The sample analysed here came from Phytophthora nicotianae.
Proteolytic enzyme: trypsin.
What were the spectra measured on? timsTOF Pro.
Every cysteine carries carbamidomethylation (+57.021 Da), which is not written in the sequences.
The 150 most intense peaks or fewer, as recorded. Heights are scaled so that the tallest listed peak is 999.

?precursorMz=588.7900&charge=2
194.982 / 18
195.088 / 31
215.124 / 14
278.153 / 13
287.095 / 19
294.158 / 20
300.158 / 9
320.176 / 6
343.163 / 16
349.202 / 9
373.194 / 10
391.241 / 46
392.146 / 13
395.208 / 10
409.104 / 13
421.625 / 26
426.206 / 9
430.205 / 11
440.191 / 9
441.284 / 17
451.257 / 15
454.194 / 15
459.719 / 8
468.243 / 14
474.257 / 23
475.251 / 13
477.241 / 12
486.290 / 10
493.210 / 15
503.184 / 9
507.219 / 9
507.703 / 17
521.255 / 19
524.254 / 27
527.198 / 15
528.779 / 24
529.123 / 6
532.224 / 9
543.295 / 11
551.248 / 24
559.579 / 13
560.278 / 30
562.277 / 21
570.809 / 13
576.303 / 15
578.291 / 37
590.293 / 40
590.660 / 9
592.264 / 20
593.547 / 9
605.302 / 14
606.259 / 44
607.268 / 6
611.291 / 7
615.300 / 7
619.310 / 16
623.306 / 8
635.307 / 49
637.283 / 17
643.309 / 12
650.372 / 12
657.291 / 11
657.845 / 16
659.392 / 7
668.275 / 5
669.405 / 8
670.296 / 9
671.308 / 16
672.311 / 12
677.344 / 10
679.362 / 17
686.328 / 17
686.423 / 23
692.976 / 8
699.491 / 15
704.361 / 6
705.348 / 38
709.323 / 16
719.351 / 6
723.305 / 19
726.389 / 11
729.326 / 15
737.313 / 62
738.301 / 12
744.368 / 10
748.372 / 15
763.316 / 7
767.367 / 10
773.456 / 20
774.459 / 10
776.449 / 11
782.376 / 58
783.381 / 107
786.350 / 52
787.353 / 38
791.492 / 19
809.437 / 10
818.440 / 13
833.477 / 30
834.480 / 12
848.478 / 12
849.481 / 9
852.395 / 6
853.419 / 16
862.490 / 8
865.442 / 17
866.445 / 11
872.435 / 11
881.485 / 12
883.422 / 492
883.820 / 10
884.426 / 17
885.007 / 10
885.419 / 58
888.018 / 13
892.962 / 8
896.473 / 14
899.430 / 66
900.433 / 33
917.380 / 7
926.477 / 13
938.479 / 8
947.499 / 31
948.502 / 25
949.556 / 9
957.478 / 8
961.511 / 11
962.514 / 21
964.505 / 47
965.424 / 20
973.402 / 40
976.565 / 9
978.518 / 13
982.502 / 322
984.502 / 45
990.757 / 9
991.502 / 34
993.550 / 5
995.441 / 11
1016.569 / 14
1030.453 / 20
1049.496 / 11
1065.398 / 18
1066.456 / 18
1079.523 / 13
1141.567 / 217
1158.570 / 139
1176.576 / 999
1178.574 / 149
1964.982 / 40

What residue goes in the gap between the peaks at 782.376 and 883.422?
Gap 101.046: threonine (T), residue mass 101.048.

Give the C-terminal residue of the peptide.
Lysine (K)

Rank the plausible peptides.
  GHVTFEDLMK (prob. 0.99)

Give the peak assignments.
278.153 (y2 +MK), 391.241 (y3 +L), 635.307 (y5 +ED), 782.376 (y6 +F), 883.422 (y7 +T), 982.502 (y8 +V), 560.278 (y9^2+ +H), 195.088 (b2 +GH), 294.158 (b3 +V), 395.208 (b4 +T), 671.308 (b6 +FE), 786.350 (b7 +D), 899.430 (b8 +L), 1030.453 (b9 +M), 524.254 (b5-H2O), 1176.576 (p), 392.146 (FED internal), 672.311 (b6 M+1), 787.353 (b7 M+1), 884.426 (y7 M+1), 900.433 (b8 M+1)

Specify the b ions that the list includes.
b2, b3, b4, b6, b7, b8 and b9.